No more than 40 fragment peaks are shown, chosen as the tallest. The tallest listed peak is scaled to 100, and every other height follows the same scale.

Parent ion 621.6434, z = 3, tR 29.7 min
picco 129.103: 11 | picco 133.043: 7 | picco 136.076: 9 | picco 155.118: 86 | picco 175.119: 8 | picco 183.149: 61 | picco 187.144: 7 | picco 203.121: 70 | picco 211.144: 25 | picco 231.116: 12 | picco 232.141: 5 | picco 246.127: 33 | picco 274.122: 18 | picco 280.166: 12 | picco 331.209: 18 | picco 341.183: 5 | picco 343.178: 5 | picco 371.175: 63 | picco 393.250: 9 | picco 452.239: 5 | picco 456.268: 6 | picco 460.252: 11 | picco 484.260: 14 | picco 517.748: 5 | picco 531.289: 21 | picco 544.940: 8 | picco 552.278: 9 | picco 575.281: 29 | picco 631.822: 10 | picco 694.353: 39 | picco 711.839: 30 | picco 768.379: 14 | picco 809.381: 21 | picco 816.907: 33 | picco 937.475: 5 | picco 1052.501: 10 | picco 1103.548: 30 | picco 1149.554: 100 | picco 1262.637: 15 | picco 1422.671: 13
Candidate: VMPIC[Carbamidomethyl]LPS[Formyl]KDYAEVGR
Certainty: 90%
Chemical formula: C81H131N21O25S2
Matched intensity: 80%
Neutral mass: 1861.908 Da
Identified fragments:
- 133.04: imm(C(cam))
- 136.08: imm(Y)
- 175.12: y1+
- 183.15: PI-CO internal
- 203.12: a2+
- 211.14: PI internal
- 231.12: b2+
- 232.14: y2+
- 246.13: IC[Carbamidomethyl]-CO internal
- 274.12: IC[Carbamidomethyl] internal
- 331.21: y3+
- 341.18: PS[Formyl]K internal
- 371.18: PIC[Carbamidomethyl] internal
- 460.25: y4+
- 484.26: PIC[Carbamidomethyl]L internal
- 517.75: y9-H2O++
- 531.29: y5+
- 544.94: y14+++
- 575.28: y10++
- 631.82: y11++
- 694.35: y6+
- 711.84: y12++
- 768.38: y13++
- 809.38: y7+
- 816.91: y14++
- 937.48: y8+
- 1052.50: y9+
- 1149.55: y10+
- 1262.64: y11+
- 1422.67: y12+

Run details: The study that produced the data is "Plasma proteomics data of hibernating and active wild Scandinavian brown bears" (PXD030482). Sample source (organism): Ursus arctos arctos. Recorded for this sample: material: blood plasma (EDTA); extract: 50K MWCO filter permeate. Proteins were subjected to digestion with trypsin. Acquired on Q Exactive HF with HCD.